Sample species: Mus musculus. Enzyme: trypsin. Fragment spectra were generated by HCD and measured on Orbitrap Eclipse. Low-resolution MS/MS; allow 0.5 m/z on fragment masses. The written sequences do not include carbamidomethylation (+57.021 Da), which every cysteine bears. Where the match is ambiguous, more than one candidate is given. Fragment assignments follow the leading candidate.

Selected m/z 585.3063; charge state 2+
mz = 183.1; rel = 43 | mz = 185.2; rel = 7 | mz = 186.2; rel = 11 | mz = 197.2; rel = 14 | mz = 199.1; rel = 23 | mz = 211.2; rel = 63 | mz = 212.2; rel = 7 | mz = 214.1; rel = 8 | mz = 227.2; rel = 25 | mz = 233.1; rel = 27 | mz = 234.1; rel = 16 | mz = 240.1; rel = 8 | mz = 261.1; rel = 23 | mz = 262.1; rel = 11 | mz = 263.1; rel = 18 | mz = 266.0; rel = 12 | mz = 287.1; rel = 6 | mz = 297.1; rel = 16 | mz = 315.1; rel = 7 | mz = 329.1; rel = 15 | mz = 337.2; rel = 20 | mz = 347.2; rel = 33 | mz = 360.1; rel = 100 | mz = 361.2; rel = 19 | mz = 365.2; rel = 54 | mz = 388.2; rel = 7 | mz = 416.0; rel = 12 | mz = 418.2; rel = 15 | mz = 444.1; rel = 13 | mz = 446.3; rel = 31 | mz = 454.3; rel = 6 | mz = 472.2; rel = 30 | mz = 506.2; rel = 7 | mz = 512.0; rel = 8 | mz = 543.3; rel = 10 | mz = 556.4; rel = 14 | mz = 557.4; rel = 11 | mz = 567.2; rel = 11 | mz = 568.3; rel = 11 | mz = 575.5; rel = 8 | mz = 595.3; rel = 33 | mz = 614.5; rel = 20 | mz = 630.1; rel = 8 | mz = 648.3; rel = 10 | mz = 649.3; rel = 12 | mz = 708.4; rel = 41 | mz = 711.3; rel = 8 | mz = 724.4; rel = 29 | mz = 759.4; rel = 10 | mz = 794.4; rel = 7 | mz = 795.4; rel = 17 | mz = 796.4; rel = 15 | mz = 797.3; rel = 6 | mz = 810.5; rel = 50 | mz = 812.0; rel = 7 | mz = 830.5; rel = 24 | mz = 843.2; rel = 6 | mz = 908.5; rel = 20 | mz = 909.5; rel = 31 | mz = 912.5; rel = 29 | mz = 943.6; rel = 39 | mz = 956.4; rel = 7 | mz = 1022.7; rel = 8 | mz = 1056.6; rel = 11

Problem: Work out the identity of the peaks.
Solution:
y2 +LM 263.1
y3 +P 360.1
y5 +PV 556.4
y7 +PA 724.4
b3 +MSQ 347.2
b4 +V 446.3
b5 +P 543.3
b7 +AP 711.3
b8 +V 810.5
b3-H2O 329.1
a4 418.2
y3 M+1 361.2

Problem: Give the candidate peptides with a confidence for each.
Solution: MSQVPAPVPLM (high)

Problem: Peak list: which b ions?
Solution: b3, b4, b5, b7 and b8.